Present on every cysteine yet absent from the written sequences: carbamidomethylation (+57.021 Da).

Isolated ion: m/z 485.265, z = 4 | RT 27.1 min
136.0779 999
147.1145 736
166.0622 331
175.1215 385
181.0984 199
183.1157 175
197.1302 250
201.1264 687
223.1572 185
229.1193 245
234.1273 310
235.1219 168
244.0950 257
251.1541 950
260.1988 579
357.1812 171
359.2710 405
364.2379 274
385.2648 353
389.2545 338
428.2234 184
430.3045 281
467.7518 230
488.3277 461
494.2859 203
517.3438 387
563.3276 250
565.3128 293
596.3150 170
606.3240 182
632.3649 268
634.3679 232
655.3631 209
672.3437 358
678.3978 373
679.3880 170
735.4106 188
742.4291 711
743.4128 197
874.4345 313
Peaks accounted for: [(136.0779, "imm(Y)"), (251.1541, "b2+"), (147.1145, "y1+"), (201.1264, "internal LS"), (260.1988, "y2+"), (359.2710, "y3+"), (517.3438, "y5+"), (678.3978, "b6+"), (565.3128, "b5+"), (430.3045, "y4+"), (364.2379, "b3+"), (632.3649, "y6+"), (223.1572, "a2+"), (183.1157, "internal LS-H2O"), (235.1219, "internal PH")]
Assignment: IHLSNLPHSGYSDSAVLK
Conf.: 99%
Molecular formula: C86H136N24O27
Matched intensity: 49%
Cleavages seen: 10 of 17
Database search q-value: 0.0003
Precursor neutral mass: 1937.031 Da

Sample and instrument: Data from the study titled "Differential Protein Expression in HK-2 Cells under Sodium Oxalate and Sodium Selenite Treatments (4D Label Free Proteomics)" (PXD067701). The sample material stems from Homo sapiens. The sample: strain: HK-2; material: cells. The peptides result from digestion with trypsin. The instrument in this experiment was Q Exactive; ions were fragmented by HCD.